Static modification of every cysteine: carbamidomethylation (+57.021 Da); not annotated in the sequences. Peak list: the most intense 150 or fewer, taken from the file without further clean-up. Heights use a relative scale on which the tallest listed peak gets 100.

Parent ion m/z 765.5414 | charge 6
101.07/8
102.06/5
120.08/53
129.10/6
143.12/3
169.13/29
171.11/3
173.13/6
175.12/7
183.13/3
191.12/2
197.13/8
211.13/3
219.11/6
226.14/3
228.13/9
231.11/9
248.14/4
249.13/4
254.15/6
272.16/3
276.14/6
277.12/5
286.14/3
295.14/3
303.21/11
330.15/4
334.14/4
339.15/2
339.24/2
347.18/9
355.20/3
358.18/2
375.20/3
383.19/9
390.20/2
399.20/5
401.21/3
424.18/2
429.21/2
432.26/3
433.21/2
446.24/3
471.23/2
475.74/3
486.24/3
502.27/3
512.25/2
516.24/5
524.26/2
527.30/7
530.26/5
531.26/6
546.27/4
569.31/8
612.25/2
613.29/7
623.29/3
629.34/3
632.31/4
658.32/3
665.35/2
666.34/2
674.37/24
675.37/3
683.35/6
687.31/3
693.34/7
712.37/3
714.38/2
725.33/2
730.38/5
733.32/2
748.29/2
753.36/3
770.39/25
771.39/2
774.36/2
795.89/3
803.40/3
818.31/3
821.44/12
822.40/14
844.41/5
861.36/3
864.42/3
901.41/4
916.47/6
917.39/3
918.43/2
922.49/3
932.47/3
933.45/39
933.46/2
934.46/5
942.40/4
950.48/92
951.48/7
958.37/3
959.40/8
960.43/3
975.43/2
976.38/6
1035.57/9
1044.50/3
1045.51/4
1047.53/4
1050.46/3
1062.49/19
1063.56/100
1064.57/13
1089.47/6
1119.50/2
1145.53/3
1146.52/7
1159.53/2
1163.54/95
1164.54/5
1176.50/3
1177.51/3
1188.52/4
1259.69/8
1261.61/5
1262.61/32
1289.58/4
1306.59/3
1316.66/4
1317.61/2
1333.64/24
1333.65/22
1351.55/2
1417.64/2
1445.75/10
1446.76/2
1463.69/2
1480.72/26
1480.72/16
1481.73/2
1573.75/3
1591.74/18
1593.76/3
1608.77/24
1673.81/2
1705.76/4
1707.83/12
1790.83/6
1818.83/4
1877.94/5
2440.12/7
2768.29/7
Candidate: KPIGMFFELPVGEFTVNNKGCEDTGLVQFAVTEYSNHEKR [almost certain]
Calculated monoisotopic mass: 4587.2203 Da
Precursor error: -3.4 ppm
Matched intensity: 73%
Cleavages seen: 26 of 39
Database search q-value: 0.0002
Protein's organism: Cucumis melo
Observed mass: 4587.205 Da
Order not fixed by the main ion series: K1-I3, G4-M5, P10-V11, G12-E13, F14-K19, G20-E22, D23-T24
Interpreted peaks: 175.12 (y1) | 303.21 (y2) | 432.26 (y3) | 569.31 (y4) | 683.35 (y5) | 770.39 (y6) | 933.45 (y7) | 1062.49 (y8) | 1163.54 (y9) | 1262.61 (y10) | 1333.65 (y11) | 1480.72 (y12) | 1608.77 (y13) | 1707.83 (y14) | 1877.94 (y16) | 1047.53 (y18^2) | 2440.12 (y21) | 339.24 (b3) | 527.30 (b5) | 674.37 (b6) | 821.44 (b7) | 950.48 (b8) | 475.74 (b8^2) | 1063.56 (b9) | 1259.69 (b11) | 1445.75 (b13) | 2768.29 (b25) | 665.35 (y5-18) | 666.34 (y5-17) | 753.36 (y6-17) | 1044.50 (y8-18) | 1145.53 (y9-18) | 1146.52 (y9-17) | 623.29 (y10-17^2) | 658.32 (y11-18^2) | 1463.69 (y12-17) | 1591.74 (y13-17) | 795.89 (y13-18^2) | 932.47 (b8-18) | 714.38 (b13-18^2) | 922.49 (a8) | 1035.57 (a9) | 169.13 (internal PV-28) | 191.12 (internal FA-28) | 197.13 (internal PV) | 219.11 (internal FA) | 228.13 (internal VQ) | 254.15 (internal PVG) | 272.16 (internal TGL) | 277.12 (internal FE) | 286.14 (internal VGE) | 295.14 (internal FF) | 334.14 (internal GEF) | 383.19 (internal PVGE) | 399.20 (internal PIGM) | 424.18 (internal FFE) | 429.21 (internal TVNN) | 433.21 (internal VGEF) | 446.24 (internal VQFA) | 530.26 (internal PVGEF) | 546.27 (internal PIGMF) | 693.34 (internal PIGMFF) | 101.07 (Imm-Q) | 120.08 (Imm-F) | 675.37 (b6+i) | 771.39 (y6+i) | 934.46 (y7+i) | 951.48 (b8+i) | 1064.57 (b9+i) | 1164.54 (y9+i) | 1446.76 (b13+i) | 1481.73 (y12+i)

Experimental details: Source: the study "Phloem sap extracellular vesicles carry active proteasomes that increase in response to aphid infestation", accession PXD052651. Source organism: Cucumis melo var. momordica. Phloem sap EVs purified, processed by automated SP3 on carboxylate magnetic beads, trypsin digested; nanoLC C18 60 min gradient on TripleTOF 6600plus, data-dependent acquisition. Conditions of this sample: material: phloem sap extracellular vesicles. Digestion enzyme: trypsin. For these measurements the instrument was TripleTOF 5600.